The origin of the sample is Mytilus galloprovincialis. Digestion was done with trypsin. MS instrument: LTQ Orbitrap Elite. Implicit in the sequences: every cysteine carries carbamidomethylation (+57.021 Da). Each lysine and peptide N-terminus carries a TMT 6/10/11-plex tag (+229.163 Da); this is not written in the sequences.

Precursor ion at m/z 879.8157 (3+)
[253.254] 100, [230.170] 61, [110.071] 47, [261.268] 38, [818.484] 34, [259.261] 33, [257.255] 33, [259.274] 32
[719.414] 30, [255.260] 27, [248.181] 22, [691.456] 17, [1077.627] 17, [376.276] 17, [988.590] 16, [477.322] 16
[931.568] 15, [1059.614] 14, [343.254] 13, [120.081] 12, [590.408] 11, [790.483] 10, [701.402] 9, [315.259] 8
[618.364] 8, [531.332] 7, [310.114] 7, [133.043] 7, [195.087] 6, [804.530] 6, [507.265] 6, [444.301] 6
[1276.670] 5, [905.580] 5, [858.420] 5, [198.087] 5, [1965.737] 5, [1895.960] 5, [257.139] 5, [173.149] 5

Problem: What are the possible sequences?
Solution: LTSSTVLGACGFHGDTLTLTK - almost certain

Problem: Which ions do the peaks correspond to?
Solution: 110.071 [H immonium], 120.081 [F immonium], 133.043 [C(cam) immonium], 195.087 [internal HG], 230.170 [cleaved tag], 310.114 [internal HGD], 315.259 [a1], 343.254 [b1], 376.276 [y1], 444.301 [b2], 477.322 [y2], 531.332 [b3], 590.408 [y3], 618.364 [b4], 691.456 [y4], 701.402 [b5-H2O], 719.414 [b5], 790.483 [a6], 804.530 [y5], 818.484 [b6], 905.580 [y6], 931.568 [b7], 988.590 [b8], 1059.614 [b9], 1077.627 [y8], 1276.670 [b11]

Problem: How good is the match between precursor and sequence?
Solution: Using the theoretical m/z of 879.8156, one obtains an error of +0.1 ppm.

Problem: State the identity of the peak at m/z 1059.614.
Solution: m/z 1059.614: b9, the first 9 residues (LTSSTVLGA), charge 1+.

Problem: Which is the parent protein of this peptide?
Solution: Proteasome subunit beta (MGAL_10B001090, A0A8B6C1U6), residues 66 to 86.